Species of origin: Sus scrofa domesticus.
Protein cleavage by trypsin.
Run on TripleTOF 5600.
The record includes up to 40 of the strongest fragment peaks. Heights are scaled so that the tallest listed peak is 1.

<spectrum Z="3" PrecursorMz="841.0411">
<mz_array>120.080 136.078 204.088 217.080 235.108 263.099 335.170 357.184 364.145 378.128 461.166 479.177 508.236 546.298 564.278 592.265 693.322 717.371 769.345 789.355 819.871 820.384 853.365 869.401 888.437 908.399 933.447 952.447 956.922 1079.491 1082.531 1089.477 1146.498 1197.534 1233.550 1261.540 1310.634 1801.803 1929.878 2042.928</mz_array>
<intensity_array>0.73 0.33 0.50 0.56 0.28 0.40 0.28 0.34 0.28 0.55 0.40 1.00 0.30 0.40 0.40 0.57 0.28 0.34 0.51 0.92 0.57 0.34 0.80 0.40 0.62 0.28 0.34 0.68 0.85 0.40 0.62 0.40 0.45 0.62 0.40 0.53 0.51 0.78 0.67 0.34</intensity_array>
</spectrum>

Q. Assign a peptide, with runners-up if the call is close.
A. TDFDIQYTYLDGHVC(+57.02)M(+15.99)SGNLR, 99%

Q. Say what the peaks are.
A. 120.08 -> imm. F, 136.08 -> imm. Y, 217.08 -> b2, 364.15 -> b3, 378.13 -> DFD internal, 461.17 -> b4-H2O, 479.18 -> b4, 546.30 -> y5, 592.27 -> b5, 693.32 -> y6, 769.35 -> y13²⁺, 819.87 -> y14²⁺, 853.37 -> y7, 888.44 -> y8-CH4SO, 952.45 -> y8, 956.92 -> y16-NH3²⁺, 1079.49 -> y18²⁺, 1089.48 -> y9, 1146.50 -> y10, 1197.53 -> y11-CH4SO, 1261.54 -> y11, 1801.80 -> y15, 1929.88 -> y16, 2042.93 -> y17